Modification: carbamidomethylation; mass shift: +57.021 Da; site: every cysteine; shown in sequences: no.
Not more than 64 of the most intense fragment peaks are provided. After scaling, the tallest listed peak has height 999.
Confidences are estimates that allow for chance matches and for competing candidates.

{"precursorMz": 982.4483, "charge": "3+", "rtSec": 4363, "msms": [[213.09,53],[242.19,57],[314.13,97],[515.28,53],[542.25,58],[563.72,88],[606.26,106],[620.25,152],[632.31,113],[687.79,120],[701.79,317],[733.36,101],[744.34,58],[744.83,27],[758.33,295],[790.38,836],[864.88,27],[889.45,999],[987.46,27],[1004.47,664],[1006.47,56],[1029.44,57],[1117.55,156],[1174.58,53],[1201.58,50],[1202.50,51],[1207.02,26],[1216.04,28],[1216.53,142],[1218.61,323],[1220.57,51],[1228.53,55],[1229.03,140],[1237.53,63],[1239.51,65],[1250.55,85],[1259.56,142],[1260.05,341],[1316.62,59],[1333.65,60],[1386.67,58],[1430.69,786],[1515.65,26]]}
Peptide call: DALKSGEEEELYLPDTIDVGTSNQQR + a calcium ion in place of two protons (+37.947 Da) (site open)
Posterior probability: 0.90
From protein: Ras-related protein RABG3f (RABG3F, Q9LS94) | Position in protein: 175-200 | Measured neutral mass: 2944.323 Da
Interpreted peaks: 632.31 is y5 | 733.36 is y6 | 790.38 is y7 | 889.45 is y8 | 1004.47 is y9 | 1117.55 is y10 | 1218.61 is y11 | 1333.65 is y12 | 1430.69 is y13 | 1216.04 is y21²⁺ | 1259.56 is y22²⁺ | 515.28 is b5 | 563.72 is b10²⁺ | 1239.51 is b11 | 620.25 is b11²⁺ | 701.79 is b12²⁺ | 1515.65 is b13 | 758.33 is b13²⁺ | 987.46 is y9-NH3 | 1201.58 is y11-NH3 | 1316.62 is y12-NH3 | 1207.02 is y21-H2O²⁺ | 1250.55 is y22-H2O²⁺ | 213.09 is int. PD | 242.19 is int. LK | 314.13 is int. PDT

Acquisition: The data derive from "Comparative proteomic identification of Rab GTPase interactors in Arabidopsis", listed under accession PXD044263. Species of origin: Arabidopsis thaliana. Sample conditions: strain: Col-0; material: roots; treatment: naphthyl acetic acid; dose: 5 µM; time: 3 days after treatment (17 days growth); medium: 0.3x Murashige and Skoog, 1% sucrose, liquid; extract: anti-GFP co-immunoprecipitation of crosslinked microsomes. Digestion of the proteins employed trypsin. Acquired on Q Exactive.